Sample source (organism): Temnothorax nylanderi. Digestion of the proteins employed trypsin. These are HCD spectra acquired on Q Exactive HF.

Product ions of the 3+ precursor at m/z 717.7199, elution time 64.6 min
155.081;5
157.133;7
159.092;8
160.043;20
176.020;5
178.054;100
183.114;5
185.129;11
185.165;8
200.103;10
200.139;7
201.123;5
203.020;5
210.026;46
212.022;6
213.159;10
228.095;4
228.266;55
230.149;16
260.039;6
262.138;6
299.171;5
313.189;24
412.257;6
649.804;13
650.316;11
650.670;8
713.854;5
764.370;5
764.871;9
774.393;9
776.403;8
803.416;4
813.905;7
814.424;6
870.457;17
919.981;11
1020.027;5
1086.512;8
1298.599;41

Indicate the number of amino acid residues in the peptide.
It has 18 residues.

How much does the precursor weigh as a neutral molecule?
2150.138 Da, i.e. (m/z − 1.00728) × 3.

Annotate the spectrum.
{"y_6": 776.403, "y_8": 1086.512, "y_10": 1298.599, "y_10++": 649.804, "y_11++": 713.854, "y_12++": 764.370, "y_13++": 813.905, "y_14++": 870.457, "y_15++": 919.981, "b_2": 185.129, "b_3": 313.189, "b_4": 412.257, "a_2": 157.133, "AQV internal": 299.171, "y_12++ iso1": 764.871}

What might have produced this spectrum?
IAQVLVTKPDFYNEETRK
Estimated confidence: 0.99
Not ruled out: none

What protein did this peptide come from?
Delta-1-pyrroline-5-carboxylate synthase (LOC112463194, A0A6J1QRS7, Temnothorax curvispinosus), residues 175 to 192; it is shared, with other genes numbering 1.